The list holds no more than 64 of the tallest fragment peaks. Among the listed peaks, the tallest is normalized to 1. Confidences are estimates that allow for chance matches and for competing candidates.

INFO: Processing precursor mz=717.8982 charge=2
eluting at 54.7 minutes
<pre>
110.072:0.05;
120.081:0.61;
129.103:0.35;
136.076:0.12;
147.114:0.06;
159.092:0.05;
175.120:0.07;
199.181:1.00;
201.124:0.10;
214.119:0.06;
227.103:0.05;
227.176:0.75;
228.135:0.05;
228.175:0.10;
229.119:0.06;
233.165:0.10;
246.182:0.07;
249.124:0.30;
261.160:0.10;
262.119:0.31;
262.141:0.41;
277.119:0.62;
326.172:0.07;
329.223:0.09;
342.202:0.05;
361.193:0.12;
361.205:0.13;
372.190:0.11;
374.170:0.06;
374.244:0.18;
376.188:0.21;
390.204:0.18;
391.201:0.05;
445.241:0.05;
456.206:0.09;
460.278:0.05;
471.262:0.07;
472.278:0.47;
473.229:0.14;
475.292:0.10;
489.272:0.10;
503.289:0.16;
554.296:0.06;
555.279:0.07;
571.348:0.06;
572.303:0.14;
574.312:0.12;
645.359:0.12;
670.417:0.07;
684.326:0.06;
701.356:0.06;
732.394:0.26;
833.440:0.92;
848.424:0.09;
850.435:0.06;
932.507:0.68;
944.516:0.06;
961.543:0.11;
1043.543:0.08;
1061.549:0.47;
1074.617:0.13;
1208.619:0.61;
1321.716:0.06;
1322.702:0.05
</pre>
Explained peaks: 120.081 -> imm. F, 199.181 -> a2, 201.124 -> int(VT), 214.119 -> int(NV), 227.176 -> b2, 229.119 -> int(EV), 233.165 -> int(LF-CO), 249.124 -> int(FE-CO), 261.160 -> int(LF), 262.141 -> y2, 277.119 -> int(FE), 361.205 -> y3, 372.190 -> int(SANV), 374.170 -> int(TSAN), 374.244 -> b3, 376.188 -> int(FEV), 390.204 -> int(LFE), 460.278 -> y4, 475.292 -> a4, 489.272 -> int(LFEV), 503.289 -> b4, 645.359 -> y6, 732.394 -> y7, 833.440 -> y8, 932.507 -> y9, 1043.543 -> y10-H2O, 1061.549 -> y10, 1208.619 -> y11, 1321.716 -> y12
Top candidate: LLFEVTSANVVKD
P(correct): 99%
Mods: none
Elemental formula: C65H107N15O21
Protein match: Sorting nexin-21 (SNX21, Q969T3)
Protein positions: 131-143
Neutral mass: 1433.782 Da
Order not shown by the fragments: A8-N9, K12-D13

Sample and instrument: Organism(s): Homo sapiens. How were the ions fragmented? By HCD.